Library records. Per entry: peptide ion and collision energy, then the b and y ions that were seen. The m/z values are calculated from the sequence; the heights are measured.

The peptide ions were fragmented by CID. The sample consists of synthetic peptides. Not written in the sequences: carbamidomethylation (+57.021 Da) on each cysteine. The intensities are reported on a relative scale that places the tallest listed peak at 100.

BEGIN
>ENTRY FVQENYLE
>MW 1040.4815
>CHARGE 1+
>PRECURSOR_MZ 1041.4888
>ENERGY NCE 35
 mass/charge    rel. int.   Annotation
     375.203            4           b3
     424.208            1           y3
     504.245            7           b4
     538.251            5           y4
     618.288           15           b5
     667.293           11           y5
     781.352          100           b6
     795.352           20           y6
     894.420           83           y7
     894.436           83           b7
END

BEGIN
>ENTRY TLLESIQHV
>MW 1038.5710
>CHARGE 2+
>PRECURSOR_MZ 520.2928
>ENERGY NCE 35
 mass/charge    rel. int.   Annotation
     215.139           39           b2
     255.145            6           y2
     292.164            1         y5++
     328.223           13           b3
     356.685            1         y6++
     383.204            7           y3
     413.227           36         y7++
     457.266           14           b4
     461.753           24         b8++
     469.769            4         y8++
     496.288            9           y4
     544.298            3           b5
     583.320           31           y5
     657.382            4           b6
     712.362           42           y6
     785.440            3           b7
     825.446          100           y7
     922.499            1           b8
     938.531            1           y8
END

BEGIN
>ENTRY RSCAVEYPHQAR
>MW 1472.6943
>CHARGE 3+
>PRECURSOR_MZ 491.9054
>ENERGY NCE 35
 mass/charge    rel. int.   Annotation
     175.119            3           y1
     202.589            1         b3++
     244.140            1           b2
     246.156            5           y2
     256.140           44         y4++
     287.642            4         b5++
     304.667           62         y5++
     352.163            5         b6++
     374.215           23           y3
     386.198           37         y6++
     404.171            3           b3
     433.695            5         b7++
     450.720            5         y7++
     475.208           23           b4
     500.254            1         y8++
     511.274           31           y4
     535.773            1         y9++
     550.751            5         b9++
     574.277           21           b5
     608.326           97           y5
     614.780            6        b10++
     615.788            2        y10++
     650.299            3        b11++
     659.304            3        y11++
     703.319          100           b6
     771.390           12           y6
     866.383           39           b7
     900.432            7           y7
     963.435            1           b8
     999.501            1           y8
    1070.538            1           y9
    1100.494            1           b9
    1230.568            1          y10
END

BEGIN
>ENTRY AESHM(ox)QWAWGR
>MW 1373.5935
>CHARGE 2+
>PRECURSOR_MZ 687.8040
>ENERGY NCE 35
 mass/charge    rel. int.   Annotation
     201.087            1           b2
     232.140           10           y2
     286.610            1         b5++
     288.119            1           b3
     338.172            1         y5++
     402.201            3         y6++
     418.220           23           y3
     425.178            9           b4
     475.719            2         y7++
     479.198            1         b8++
     489.257           28           y4
     544.248           30         y8++
     572.213           10           b5
     572.237           10         b9++
     587.764          100         y9++
     600.748            1        b10++
     652.285            6        y10++
     675.336           20           y5
     700.272            8           b6
     803.395           24           y6
     886.351           25           b7
     950.430           28           y7
     957.388           14           b8
    1087.489            2           y8
    1143.468           11           b9
    1174.521            3           y9
    1200.489            3          b10
    1303.564            1          y10
END

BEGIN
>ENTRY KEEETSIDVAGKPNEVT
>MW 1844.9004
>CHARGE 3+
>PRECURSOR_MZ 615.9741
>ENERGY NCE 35
 mass/charge    rel. int.   Annotation
     219.134            1           y2
     258.145            1           b2
     344.187            1         y6++
     348.177            1           y3
     387.187            1           b3
     408.217            1         y8++
     457.751            1         y9++
     462.219            1           y4
     466.714            2         b8++
     515.264            1        y10++
     516.230           11           b4
     516.248           11         b9++
     551.767           15        b10++
     559.272            3           y5
     571.806            1        y11++
     580.278            2        b11++
     644.325            5        b12++
     665.846            1        y13++
     687.367            1           y6
     692.851            1        b13++
     704.310            1           b6
     744.389           12           y7
     814.394           79        b15++
     815.426           17           y8
     817.394            2           b7
     863.928          100        b16++
     914.494            1           y9
     932.421            4           b8
    1029.521            1          y10
    1031.489            2           b9
    1102.526            1          b10
    1159.548            1          b11
END

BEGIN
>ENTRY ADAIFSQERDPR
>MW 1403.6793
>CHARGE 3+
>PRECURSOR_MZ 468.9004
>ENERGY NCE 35
 mass/charge    rel. int.   Annotation
     175.119            1           y1
     187.071            5           b2
     194.103            1         y3++
     258.108            7           b3
     272.154           40         y4++
     272.172           40           y2
     371.193           11           b4
     387.199            1           y3
     444.220           10         y7++
     509.751            1         b9++
     517.754          100         y8++
     518.261          100           b5
     543.300            2           y4
     567.265           50        b10++
     574.296           22         y9++
     605.293            2           b6
     609.815           48        y10++
     615.791            1        b11++
     667.328            4        y11++
     672.342            1           y5
     733.352            1           b7
     800.401            1           y6
     862.394            1           b8
     887.433            1           y7
END

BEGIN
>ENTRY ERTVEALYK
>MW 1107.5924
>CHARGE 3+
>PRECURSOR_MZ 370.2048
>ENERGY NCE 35
 mass/charge    rel. int.   Annotation
     147.113           14           y1
     194.103            1         b3++
     212.134           10         y3++
     243.637            5         b4++
     247.652           26         y4++
     308.158           14         b5++
     310.176           26           y2
     312.174           14         y5++
     343.677            8         b6++
     361.708           26         y6++
     387.199            3           b3
     400.219          100         b7++
     423.260           36           y3
     481.751            2         b8++
     486.267            6           b4
     490.282            4         y8++
     494.297           60           y4
     615.310            5           b5
     623.340           16           y5
     686.347            1           b6
     722.408            1           y6
END

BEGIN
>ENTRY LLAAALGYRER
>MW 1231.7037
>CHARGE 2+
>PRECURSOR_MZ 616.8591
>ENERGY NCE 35
 mass/charge    rel. int.   Annotation
     175.119            9           y1
     227.175           25           b2
     298.213           24           b3
     304.162            9           y2
     340.677            4         y5++
     369.250           15           b4
     397.219           15         y6++
     432.738           11         y7++
     440.287           31           b5
     460.263            8           y3
     465.282            1         b9++
     468.257           22         y8++
     503.775           63         y9++
     529.803            4        b10++
     553.371           12           b6
     560.317           35        y10++
     610.392            5           b7
     623.326            5           y4
     680.347           40           y5
     773.456            3           b8
     793.432           22           y6
     864.469           16           y7
     929.557           16           b9
     935.506           10           y8
    1006.543           14           y9
    1058.599          100          b10
    1119.627            2          y10
END

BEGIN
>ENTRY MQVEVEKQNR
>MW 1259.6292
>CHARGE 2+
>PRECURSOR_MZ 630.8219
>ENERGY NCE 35
 mass/charge    rel. int.   Annotation
     260.106           49           b2
     289.162            9           y2
     359.175           25           b3
     387.217            5         y6++
     417.220           29           y3
     451.738            9         y7++
     488.217           17           b4
     501.272           75         y8++
     543.766            2         b9++
     545.315           53           y4
     565.302           21         y9++
     587.286           12           b5
     674.358           57           y5
     716.328           13           b6
     773.426           59           y6
     844.423            5           b7
     902.469           78           y7
     972.482            5           b8
    1001.537          100           y8
    1086.525            6           b9
    1129.596            5           y9
END

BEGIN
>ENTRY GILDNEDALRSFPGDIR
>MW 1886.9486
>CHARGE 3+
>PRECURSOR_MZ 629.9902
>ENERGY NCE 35
 mass/charge    rel. int.   Annotation
     279.156            6         y5++
     284.197            3           b3
     288.203            8           y2
     352.690            1         y6++
     396.206            1         y7++
     399.224            2           b4
     403.230            1           y3
     460.251            2           y4
     474.257            6         y8++
     513.267            1           b5
     530.799            3         y9++
     549.283            6        b10++
     557.304           55           y5
     566.317            5        y10++
     592.799            3        b11++
     623.831            2        y11++
     642.309            1           b6
     666.333           30        b12++
     688.352            4        y12++
     704.373            2           y6
     714.859            2        b13++
     743.370            1        b14++
     745.373           17        y13++
     757.336            1           b7
     791.405            5           y7
     800.884            8        b15++
     802.887           66        y14++
     828.373            1           b8
     857.426            1        b16++
     859.429          100        y15++
     941.457            1           b9
     947.506            1           y8
    1060.590            1           y9
    1097.559            1          b10
    1131.627            1          y10
    1184.591            1          b11
    1331.659            2          b12
END

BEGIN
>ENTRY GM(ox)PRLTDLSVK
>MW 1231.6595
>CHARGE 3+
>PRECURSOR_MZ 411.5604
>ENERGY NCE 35
 mass/charge    rel. int.   Annotation
     147.113            1           y1
     167.110            1         y3++
     205.064            7           b2
     223.652            1         y4++
     229.613            1         b4++
     246.181            1           y2
     281.166            1         y5++
     286.155            1         b5++
     302.117            1           b3
     331.690            1         y6++
     333.213            1           y3
     336.679            1         b6++
     388.232            1         y7++
     394.192            1         b7++
     446.297            1           y4
     450.734            1         b8++
     458.218            1           b4
     466.282            1         y8++
     494.250            1         b9++
     514.809          100         y9++
     543.784            1        b10++
     561.324            1           y5
     571.302            1           b5
     662.372            1           y6
     672.350            1           b6
     775.456            1           y7
     787.377            1           b7
     900.461            1           b8
     987.493            1           b9
END

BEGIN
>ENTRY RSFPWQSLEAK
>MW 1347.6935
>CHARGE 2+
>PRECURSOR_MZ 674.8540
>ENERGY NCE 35
 mass/charge    rel. int.   Annotation
     218.150           28           y2
     244.140            5           b2
     338.187            3         y6++
     347.193           14           y3
     391.209           24           b3
     401.703           10         b6++
     431.227            3         y7++
     445.219            8         b7++
     460.277           14           y4
     479.753            2         y8++
     488.262           11           b4
     501.761            9         b8++
     547.309           31           y5
     553.287            3         y9++
     566.283           13         b9++
     601.801           14        b10++
     674.341            1           b5
     675.367            1           y6
     802.399           51           b6
     861.446            9           y7
     889.432           24           b7
     958.499           17           y8
    1002.516           48           b8
    1105.568            5           y9
    1131.558          100           b9
    1192.600            7          y10
    1202.595           69          b10
END

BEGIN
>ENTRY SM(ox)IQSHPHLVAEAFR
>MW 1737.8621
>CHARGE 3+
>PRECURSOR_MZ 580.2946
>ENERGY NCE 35
 mass/charge    rel. int.   Annotation
     175.119            1           y1
     197.116            1         y3++
     235.075           42           b2
     297.156            1         y5++
     322.187            3           y2
     346.690            1         y6++
     348.159           17           b3
     350.658            1         b6++
     393.224           17           y3
     403.232            3         y7++
     467.714           32         b8++
     471.761            7         y8++
     520.288          100         y9++
     522.267           10           y4
     524.256           44         b9++
     563.249           12           b5
     573.790           34        b10++
     588.817            6        y10++
     593.304           49           y5
     609.308           13        b11++
     632.333           81        y11++
     673.830            9        b12++
     692.373           48           y6
     696.363           86        y12++
     700.308           27           b6
     709.348            7        b13++
     797.361            2           b7
     805.457           28           y7
     934.420            7           b8
     942.516            6           y8
    1039.568           21           y9
    1047.504            1           b9
    1217.609            1          b11
    1263.659            1          y11
END